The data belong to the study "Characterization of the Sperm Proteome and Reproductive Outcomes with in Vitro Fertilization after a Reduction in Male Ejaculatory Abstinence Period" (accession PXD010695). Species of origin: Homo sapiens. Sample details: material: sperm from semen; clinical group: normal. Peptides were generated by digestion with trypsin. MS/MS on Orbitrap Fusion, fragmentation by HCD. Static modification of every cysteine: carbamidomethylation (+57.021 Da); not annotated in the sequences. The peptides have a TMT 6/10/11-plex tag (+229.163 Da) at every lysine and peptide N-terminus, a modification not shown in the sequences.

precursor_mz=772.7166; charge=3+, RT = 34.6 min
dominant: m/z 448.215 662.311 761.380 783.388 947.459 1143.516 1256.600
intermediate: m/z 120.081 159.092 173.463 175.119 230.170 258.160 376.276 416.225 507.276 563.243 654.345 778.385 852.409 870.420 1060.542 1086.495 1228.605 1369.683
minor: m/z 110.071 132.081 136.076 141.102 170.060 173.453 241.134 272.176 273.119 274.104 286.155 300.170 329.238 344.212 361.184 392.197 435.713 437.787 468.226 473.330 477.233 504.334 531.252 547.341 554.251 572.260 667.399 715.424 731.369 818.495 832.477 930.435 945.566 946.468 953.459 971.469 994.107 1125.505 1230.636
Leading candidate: NYFESTDGLIWVVDSADR
Assignment confidence: 99%
Mods: only the fixed ones
Calculated monoisotopic mass: 2315.1273 Da
Explained intensity: 82%
Bonds covered: 16 of 17
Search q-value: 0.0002
Source protein: ADP-ribosylation factor-like protein 2 (ARL2, P36404)
Location: 79-96
Taxon: Homo sapiens
Order not fixed by the main ion series: A16-D17
Ion assignments:
947.459 → y8
1143.516 → b8
662.311 → y6
761.380 → y7
1256.600 → b9
448.215 → y4
783.388 → b4
159.092 → imm. W
1060.542 → y9
563.243 → y5
175.119 → y1
654.345 → b3
1086.495 → b7
1369.683 → b10
507.276 → b2
1228.605 → a9
870.420 → b5
230.170 → intact tag
258.160 → WV-28 internal
120.081 → imm. F
852.409 → b5-18
286.155 → WV internal
274.104 → TDG internal
300.170 → IW internal
344.212 → b1
971.469 → b6
273.119 → y2-17
272.176 → IW-28 internal
136.076 → imm. Y
361.184 → y3
953.459 → b6-18
930.435 → y8-17
1125.505 → b8-18